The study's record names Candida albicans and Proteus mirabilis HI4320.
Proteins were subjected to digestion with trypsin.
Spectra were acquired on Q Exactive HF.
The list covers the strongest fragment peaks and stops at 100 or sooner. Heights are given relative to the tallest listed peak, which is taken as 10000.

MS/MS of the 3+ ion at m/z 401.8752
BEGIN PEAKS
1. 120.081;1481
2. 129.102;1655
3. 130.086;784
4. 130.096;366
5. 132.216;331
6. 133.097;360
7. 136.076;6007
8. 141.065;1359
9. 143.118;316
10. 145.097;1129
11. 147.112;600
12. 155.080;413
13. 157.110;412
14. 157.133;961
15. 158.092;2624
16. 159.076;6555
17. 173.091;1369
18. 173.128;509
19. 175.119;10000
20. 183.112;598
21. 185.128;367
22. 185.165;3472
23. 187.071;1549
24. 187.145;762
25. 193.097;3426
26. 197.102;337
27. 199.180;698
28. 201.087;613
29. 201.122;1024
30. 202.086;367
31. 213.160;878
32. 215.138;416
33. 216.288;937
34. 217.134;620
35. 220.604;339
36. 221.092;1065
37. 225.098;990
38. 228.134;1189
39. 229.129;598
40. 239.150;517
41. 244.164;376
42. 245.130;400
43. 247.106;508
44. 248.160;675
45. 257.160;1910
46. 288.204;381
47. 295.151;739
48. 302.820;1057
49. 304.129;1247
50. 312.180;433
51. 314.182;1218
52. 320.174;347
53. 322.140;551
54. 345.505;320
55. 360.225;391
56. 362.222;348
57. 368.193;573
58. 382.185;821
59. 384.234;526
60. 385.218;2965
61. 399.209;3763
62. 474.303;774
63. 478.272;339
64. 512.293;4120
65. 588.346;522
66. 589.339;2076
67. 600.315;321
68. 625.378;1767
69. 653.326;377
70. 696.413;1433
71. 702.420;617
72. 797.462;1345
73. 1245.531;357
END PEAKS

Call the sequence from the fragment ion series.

Neutral precursor mass: 1202.604 Da, from m/z 401.8752 at charge 3+.

y series, read from the C-terminus, starting from water plus a proton (19.018):
y1 175.119: +156.101 = R
y2 312.180: +137.061 = H
y3 399.209: +87.029 = S
y4 512.293: +113.084 = L/I
y5 625.378: +113.085 = L/I
y6 696.413: +71.035 = A
y7 797.462: +101.049 = T
Last y -> MH+ (whole peptide): 406.15 = unidentified residues

Together the steps give [406.15 Da]TALLSHR, with each open stretch written as its mass. L is written for L/I.

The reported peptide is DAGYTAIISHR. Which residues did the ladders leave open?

The gap of 406.15 is DAGY, calculated 406.149.
Total: 1202.604 Da calculated, 1202.604 Da from the precursor.

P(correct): 0.99
Peak labels: imm Y at 136.076 | int(TA-CO) at 145.097 | int(TA-H2O) at 155.080 | y1-H2O at 157.110 | int(AI-CO) at 157.133 | y1-NH3 at 158.092 | a2 at 159.076 | int(TA) at 173.091 | int(IS-CO) at 173.128 | y1 at 175.119 | int(IS-H2O) at 183.112 | int(AI) at 185.128 | b2 at 187.071 | int(GY-CO) at 193.097 | int(SH-CO) at 197.102 | int(IS) at 201.122 | int(GY) at 221.092 | int(SH) at 225.098 | y2-NH3 at 295.151 | int(GYT-H2O) at 304.129 | y2 at 312.180 | int(GYT) at 322.140 | y3-NH3 at 382.185 | y3 at 399.209 | y4 at 512.293 | y5 at 625.378 | y6 at 696.413 | y7 at 797.462